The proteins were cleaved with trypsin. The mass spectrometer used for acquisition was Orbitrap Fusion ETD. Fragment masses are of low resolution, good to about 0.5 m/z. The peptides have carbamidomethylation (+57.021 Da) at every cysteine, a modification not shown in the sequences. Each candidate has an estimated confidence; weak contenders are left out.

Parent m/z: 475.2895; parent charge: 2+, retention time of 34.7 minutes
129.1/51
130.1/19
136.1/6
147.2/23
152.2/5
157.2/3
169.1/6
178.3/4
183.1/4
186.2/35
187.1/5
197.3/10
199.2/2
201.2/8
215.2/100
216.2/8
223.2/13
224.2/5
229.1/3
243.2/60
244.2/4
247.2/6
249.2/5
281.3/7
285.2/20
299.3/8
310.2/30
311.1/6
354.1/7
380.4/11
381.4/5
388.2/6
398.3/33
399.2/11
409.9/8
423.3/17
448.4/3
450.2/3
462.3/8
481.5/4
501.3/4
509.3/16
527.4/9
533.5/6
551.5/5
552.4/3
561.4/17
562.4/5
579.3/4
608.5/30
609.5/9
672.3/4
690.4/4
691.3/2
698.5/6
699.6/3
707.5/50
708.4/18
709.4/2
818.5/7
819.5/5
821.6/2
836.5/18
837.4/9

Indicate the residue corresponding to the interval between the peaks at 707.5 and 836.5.
For a gap of 129.0, the match is glutamate (E), with residue mass 129.0.

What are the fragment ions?
y1 +K (147.2), y2 +Y (310.2), y3 +I (423.3), y4 +K (551.5), y5 +G (608.5), y6 +V (707.5), y7 +E (836.5), b2 +LE (243.2), b5 +VGK (527.4), y1-H2O (129.1), y6-NH3 (690.4), y7-H2O (818.5), y7-H2O^2+ (409.9), b5-H2O (509.3), a2 (215.2), imm Y (136.1), y5 isotope (609.5), y6-NH3 isotope (691.3), y6 isotope (708.4), y7 isotope (837.4)

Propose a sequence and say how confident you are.
LEVGKIYK
P(correct): 0.99

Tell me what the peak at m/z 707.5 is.
The identity of the m/z 707.5 peak is y6: the last 6 residues (VGKIYK), charge 1+.

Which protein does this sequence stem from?
CARDB domain-containing protein (NU08_1559, A0A444W037, Flavobacterium anhuiense), residues 64 to 71 (other genes whose proteins hold it: 1).

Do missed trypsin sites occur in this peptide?
Missed sites: 1, after K5.